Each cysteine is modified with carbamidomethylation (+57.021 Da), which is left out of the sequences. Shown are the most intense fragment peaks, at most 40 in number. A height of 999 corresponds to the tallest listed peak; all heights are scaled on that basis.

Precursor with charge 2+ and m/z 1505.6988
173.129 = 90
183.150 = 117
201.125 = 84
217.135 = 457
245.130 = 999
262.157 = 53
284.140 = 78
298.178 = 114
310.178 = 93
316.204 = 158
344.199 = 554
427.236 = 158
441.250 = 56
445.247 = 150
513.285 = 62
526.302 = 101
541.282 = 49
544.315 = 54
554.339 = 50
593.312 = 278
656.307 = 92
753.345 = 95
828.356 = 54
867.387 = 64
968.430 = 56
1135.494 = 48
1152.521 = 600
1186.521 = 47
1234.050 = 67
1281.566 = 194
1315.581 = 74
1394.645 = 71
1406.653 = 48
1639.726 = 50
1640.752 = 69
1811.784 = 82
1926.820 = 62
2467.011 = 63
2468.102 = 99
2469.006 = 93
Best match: TVPFVPISGWN[Deamidated]GDNMIEPSTNCPWYK (98%)
Modified residues: deamidation on N11
Monoisotopic mass: 3009.3677 Da
Precursor error: +5.1 ppm
Share of listed intensity explained: 84%
From protein: Elongation factor 1-alpha 1 (TEF1, P0CY35)
Stretches of unproven order: T1-V2, P6-W10, G12-D13, N14-M15, P18-S19, P23-W24, Y25-K26
Interpreted peaks:
ion	m/z
a2	173.129
b2	201.125
int PF-CO	217.135
int PF	245.130
int PW	284.140
b3	298.178
y2	310.178
int VPF	344.199
b4-H2O	427.236
int PFVP	441.250
b4	445.247
b5-H2O	526.302
int PISGW	541.282
b5	544.315
int PFVPI	554.339
y4	593.312
int PISGWN[Deamidated]	656.307
y5	753.345
y6	867.387
y7	968.430
y9-NH3	1135.494
y9	1152.521
y21++	1234.050
y10	1281.566
y11	1394.645
y13	1639.726
y15	1811.784
y16	1926.820

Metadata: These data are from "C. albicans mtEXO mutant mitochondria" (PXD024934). Sample source (organism): Candida albicans. Sample conditions: material: isolated mitochondria; extract: FASP trypsin digest. The digestion used trypsin. Fragmentation was carried out by HCD, with LTQ Orbitrap Elite as the instrument.